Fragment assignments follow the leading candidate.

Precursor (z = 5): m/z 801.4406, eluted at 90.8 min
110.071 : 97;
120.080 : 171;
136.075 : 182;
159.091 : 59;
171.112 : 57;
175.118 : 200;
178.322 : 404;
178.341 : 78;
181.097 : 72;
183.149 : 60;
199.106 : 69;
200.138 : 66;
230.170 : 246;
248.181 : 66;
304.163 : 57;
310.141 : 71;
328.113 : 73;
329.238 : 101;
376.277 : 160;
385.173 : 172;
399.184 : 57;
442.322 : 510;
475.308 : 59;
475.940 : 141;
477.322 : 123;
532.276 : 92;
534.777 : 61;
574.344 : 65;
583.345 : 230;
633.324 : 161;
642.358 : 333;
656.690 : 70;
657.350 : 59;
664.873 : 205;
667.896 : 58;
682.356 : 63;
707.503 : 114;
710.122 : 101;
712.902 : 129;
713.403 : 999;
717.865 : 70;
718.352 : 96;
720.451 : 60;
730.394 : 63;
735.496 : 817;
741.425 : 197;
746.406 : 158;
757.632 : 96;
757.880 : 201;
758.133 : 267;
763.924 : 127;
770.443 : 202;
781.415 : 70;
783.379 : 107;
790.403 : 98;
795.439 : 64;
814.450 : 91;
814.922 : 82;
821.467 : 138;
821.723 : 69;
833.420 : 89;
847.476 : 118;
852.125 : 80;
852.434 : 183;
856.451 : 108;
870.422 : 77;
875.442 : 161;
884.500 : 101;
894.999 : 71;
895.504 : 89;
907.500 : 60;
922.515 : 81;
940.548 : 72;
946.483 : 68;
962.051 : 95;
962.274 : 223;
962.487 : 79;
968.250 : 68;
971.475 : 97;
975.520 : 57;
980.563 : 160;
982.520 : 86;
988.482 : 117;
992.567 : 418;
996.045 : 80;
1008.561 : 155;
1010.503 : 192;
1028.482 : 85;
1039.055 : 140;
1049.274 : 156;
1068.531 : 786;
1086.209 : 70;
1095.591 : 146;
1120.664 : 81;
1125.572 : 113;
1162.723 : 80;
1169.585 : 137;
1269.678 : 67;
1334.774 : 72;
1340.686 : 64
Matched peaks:
| m/z | ion |
|---|---|
| 110.071 | H immonium |
| 136.075 | Y immonium |
| 230.170 | whole tag |
| 376.277 | y1 |
| 475.308 | y4^2 |
| 475.940 | y8^3 |
| 477.322 | y2 |
| 574.344 | y3-H2O |
| 583.345 | y6^2 |
| 664.873 | y7^2 |
| 713.403 | y8^2 |
| 763.924 | y9^2 |
| 770.443 | y16^3 |
| 781.415 | b15-H2O^2 |
| 790.403 | b15^2 |
| 814.450 | y10^2 |
| 907.500 | y12^2 |
| 922.515 | y20^3 |
| 982.520 | b18^2 |
| 992.567 | y22^3 |
| 1028.482 | b10 |
| 1039.055 | b19^2 |
| 1049.274 | y24^3 |
| 1095.591 | b20^2 |
Match: GTSYQSPHGIPIDLLDRLLIVSTTPYSEK(+229.16)DTK(+229.16) [99%]
Calculated mass: 4002.1719 Da
Share of listed intensity explained: 30%
Bond coverage: 16 of 31
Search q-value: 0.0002
From protein: RuvB-like 2 (RUVBL2, Q9Y230)
Protein positions: 337-368
Protein's organism: Homo sapiens

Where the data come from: The sample comes from Homo sapiens. Conditions of this sample: material: cultured cells. Protease used: trypsin. The peptide ions were fragmented by HCD; the mass spectrometer was Orbitrap Fusion Lumos.